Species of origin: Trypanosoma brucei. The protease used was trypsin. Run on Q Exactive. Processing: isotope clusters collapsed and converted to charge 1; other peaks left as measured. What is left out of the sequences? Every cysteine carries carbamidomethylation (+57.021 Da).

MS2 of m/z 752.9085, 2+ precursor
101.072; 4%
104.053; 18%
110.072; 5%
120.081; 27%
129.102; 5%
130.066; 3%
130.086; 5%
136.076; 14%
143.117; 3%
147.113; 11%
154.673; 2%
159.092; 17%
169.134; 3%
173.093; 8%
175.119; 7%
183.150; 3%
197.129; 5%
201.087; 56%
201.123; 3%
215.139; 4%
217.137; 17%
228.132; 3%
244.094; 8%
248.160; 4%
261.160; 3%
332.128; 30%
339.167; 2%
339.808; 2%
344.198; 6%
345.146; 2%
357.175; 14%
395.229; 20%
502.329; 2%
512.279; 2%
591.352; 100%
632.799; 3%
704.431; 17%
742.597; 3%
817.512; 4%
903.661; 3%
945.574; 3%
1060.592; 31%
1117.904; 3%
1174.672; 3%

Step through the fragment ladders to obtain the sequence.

The precursor at m/z 752.9085 with charge 2+ has a neutral mass of 1503.802 Da.

Here is the y series, read from the C-terminus and starting from water plus a proton (19.018):
y1 147.113: +128.095 = K
y2 248.160: +101.047 = T
y3 395.229: +147.069 = F
y5 591.352: +196.123 = maybe P + V; order not shown
y6 704.431: +113.079 = L/I
y7 817.512: +113.081 = L/I
y8 945.574: +128.062 = Q
y9 1060.592: +115.018 = D
From: last y ion; to: whole peptide (MH+); difference: 444.22 = an unresolved gap

b series read N-terminus first; origin at a proton (1.007):
b2 201.087: +200.080 = maybe A + E; order not shown
b3 332.128: +131.041 = M

Joining the ladders at b 332.128 and y 1060.592: 113.10 = L/I

Putting the steps together: (200.080 Da)MLDQLL(196.123 Da)FTK. This is not a full sequence. Each L may be isoleucine.

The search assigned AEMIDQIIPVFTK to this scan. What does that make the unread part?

- AE: calculated 200.080, observed 200.080
- PV: calculated 196.121, observed 196.123
The whole peptide comes to 1503.801 Da, against 1503.802 measured.

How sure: firm
Interpreted peaks: 591.352 (y5), 201.087 (b2), 1060.592 (y9), 332.128 (b3), 120.081 (immonium F), 395.229 (y3), 104.053 (immonium M), 704.431 (y6), 357.175 (int. IDQ), 147.113 (y1), 244.094 (int. DQ), 173.093 (a2), 344.198 (int. PVF), 197.129 (int. PV), 129.102 (y1-H2O), 130.086 (y1-NH3), 248.160 (y2), 817.512 (y7), 101.072 (immonium Q), 945.574 (y8), 169.134 (int. PV-CO)